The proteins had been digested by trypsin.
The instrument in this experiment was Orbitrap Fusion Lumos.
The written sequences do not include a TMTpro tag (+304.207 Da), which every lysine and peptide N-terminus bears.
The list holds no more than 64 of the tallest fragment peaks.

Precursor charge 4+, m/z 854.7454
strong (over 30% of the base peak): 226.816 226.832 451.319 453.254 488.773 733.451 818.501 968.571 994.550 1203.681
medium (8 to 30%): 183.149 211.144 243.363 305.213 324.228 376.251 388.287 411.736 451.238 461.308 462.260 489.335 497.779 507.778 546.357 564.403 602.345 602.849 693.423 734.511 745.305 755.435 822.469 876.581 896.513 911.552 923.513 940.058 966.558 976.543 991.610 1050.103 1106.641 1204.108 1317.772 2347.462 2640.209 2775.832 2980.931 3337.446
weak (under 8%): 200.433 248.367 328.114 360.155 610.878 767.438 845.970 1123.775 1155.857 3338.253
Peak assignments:
int(PI-CO) 183.149
int(PI) 211.144
intact tag 305.213
int(PIL) 324.228
int(PDN(deam)) 328.114
b1 376.251
y1 451.319
b2 489.335
b3 546.357
y2 564.403
y9++ 602.345
b4 693.423
y4 734.511
y10++ 818.501
b5 822.469
y6 876.581
y12++ 911.552
b6 923.513
y13++ 940.058
a7 966.558
y14++ 968.571
y23+++ 976.543
y7 991.610
b7 994.550
y15++ 1050.103
y8 1106.641
y9 1203.681
b10 1317.772
Possible identities:
1. ALGFETAPILYGGSVKPDN(deam)AAGLIK	99%
Monoisotopic mass: 3414.9584 Da
Precursor error: -1.7 ppm
Share of listed intensity explained: 50%
Backbone bonds with an ion: 19 of 24
Order not fixed by the main ion series: P8-L10, S14-V15, G22-L23